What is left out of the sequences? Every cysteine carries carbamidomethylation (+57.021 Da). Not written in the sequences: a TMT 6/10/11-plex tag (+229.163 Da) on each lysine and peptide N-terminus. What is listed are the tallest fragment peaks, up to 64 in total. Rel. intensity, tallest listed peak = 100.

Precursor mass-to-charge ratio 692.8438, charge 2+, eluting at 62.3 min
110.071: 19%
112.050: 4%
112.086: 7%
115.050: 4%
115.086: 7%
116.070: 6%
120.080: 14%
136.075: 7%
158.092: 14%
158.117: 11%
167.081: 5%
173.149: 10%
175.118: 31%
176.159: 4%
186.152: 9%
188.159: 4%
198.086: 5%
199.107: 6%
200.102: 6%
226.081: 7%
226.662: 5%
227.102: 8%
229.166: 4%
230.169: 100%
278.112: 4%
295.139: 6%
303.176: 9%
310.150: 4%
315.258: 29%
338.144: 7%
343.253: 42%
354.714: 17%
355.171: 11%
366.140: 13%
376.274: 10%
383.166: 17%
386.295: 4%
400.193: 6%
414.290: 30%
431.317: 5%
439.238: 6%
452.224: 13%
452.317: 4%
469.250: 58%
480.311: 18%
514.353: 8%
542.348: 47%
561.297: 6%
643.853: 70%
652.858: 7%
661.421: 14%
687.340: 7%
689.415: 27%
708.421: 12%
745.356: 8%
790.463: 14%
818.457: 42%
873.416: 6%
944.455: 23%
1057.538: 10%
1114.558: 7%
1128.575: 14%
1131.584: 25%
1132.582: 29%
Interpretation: LAQFEPS(ph)QR (prob. 99%)
Theoretical neutral mass: 1383.6751 Da | Protein: ATP-dependent RNA helicase A (DHX9, Q08211) | Protein's organism: Homo sapiens | Observed mass: 1383.673 Da | Order not fixed by the main ion series: P6-S7
Fragment ions: {"112.09": "imm R-NH3", "120.08": "imm F", "158.09": "y1-NH3+", "175.12": "y1+", "199.11": "internal-EP-CO", "200.10": "internal-AQ", "227.10": "internal-EP", "230.17": "intact tag", "303.18": "y2+", "315.26": "a1+", "343.25": "b1+", "386.30": "a2+", "414.29": "b2+", "469.25": "y4-H3PO4+", "514.35": "a3+", "542.35": "b3+", "643.85": "precursor-H3PO4++", "661.42": "a4+", "689.42": "b4+", "745.36": "y6-H3PO4+", "790.46": "a5+", "818.46": "b5+", "873.42": "y7-H3PO4+", "944.46": "y8-H3PO4+"}

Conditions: The sample was taken from Homo sapiens. Digestion was done with trypsin. These spectra were measured on Q Exactive.